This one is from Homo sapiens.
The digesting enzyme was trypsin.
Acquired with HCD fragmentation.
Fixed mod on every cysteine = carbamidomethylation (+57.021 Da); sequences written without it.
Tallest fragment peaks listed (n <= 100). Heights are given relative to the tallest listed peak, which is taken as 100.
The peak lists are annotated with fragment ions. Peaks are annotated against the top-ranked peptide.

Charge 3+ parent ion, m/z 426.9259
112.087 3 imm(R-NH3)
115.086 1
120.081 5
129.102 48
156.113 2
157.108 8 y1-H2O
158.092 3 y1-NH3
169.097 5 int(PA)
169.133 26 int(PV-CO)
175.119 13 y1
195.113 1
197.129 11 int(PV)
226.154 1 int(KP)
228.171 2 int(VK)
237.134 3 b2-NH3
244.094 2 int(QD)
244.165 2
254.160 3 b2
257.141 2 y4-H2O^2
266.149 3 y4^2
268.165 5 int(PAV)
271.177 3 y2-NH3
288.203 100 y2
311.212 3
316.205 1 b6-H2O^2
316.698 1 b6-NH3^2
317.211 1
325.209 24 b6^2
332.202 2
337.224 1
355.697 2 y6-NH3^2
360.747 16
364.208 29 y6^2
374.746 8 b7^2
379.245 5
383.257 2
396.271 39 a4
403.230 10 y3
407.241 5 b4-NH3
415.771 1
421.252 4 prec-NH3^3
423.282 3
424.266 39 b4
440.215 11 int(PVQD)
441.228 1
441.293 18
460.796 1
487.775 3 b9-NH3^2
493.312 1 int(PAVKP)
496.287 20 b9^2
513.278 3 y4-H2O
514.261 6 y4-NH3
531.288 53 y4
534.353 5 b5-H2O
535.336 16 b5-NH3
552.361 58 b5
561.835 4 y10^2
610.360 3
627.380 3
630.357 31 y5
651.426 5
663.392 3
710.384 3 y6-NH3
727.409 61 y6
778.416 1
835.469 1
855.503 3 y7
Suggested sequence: RPAVKPVQDLR (prob. 99%)
Formula: C56H99N19O15 | Taxon: Homo sapiens